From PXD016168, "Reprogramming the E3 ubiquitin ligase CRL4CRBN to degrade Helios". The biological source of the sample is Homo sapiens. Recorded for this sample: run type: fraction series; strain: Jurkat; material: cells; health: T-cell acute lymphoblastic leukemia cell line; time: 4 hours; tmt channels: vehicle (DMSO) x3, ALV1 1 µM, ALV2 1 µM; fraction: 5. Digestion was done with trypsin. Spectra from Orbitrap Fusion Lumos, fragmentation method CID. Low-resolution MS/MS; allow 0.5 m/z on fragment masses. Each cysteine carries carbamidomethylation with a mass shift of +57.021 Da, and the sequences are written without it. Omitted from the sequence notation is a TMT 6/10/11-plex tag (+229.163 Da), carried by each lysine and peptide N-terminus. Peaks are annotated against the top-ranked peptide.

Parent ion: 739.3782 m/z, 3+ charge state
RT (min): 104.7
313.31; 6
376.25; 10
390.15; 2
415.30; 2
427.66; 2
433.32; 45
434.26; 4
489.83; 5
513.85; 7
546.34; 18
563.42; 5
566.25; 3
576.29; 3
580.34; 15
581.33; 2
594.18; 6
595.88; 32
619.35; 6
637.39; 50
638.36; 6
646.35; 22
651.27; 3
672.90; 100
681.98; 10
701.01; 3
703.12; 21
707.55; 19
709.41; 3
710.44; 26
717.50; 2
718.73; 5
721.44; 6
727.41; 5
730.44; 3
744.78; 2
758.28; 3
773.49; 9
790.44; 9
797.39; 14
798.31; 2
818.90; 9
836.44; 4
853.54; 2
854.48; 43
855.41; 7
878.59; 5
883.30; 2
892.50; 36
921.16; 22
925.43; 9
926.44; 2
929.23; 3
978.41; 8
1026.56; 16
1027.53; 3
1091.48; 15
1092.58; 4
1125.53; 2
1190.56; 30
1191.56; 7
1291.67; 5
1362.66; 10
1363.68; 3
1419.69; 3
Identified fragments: 376.25 = y_1; 433.32 = y_2; 580.34 = y_3; 637.39 = y_4; 797.39 = y_5; 854.48 = y_6; 427.66 = y_6(2+); 925.43 = y_7; 1026.56 = y_8; 513.85 = y_8(2+); 1125.53 = y_9; 758.28 = b_8; 978.41 = b_10; 489.83 = b_10(2+); 1091.48 = b_11; 546.34 = b_11(2+); 1190.56 = b_12; 595.88 = b_12(2+); 1291.67 = b_13; 646.35 = b_13(2+); 1362.66 = b_14; 681.98 = b_14(2+); 1419.69 = b_15; 710.44 = b_15(2+); 790.44 = b_16(2+); 818.90 = b_17(2+); 892.50 = b_18(2+); 619.35 = y_4-H2O; 836.44 = y_6-H2O; 672.90 = b_14-H2O(2+); 921.16 = b_19(2+) or y_18-H2O(2+); 434.26 = y_2 isotope; 581.33 = y_3 isotope; 638.36 = y_4 isotope; 798.31 = y_5 isotope; 855.41 = y_6 isotope; 926.44 = y_7 isotope; 1027.53 = y_8 isotope; 1092.58 = b_11 isotope; 1191.56 = b_12 isotope; 1363.68 = b_14 isotope
Top hit: AGGGGGGDYGLVTAGCGFGK
Posterior probability: 99%
Competing matches: none
Modifications: only the fixed ones
Formula: C90[13C]8H152N24[15N]2O30S
Monoisotopic mass: 2215.1097 Da
Error: +1.4 ppm
Backbone bonds with an ion: 11 of 19
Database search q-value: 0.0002
Precursor neutral mass: 2215.113 Da
Stretches of unproven order: A1-D8, Y9-G10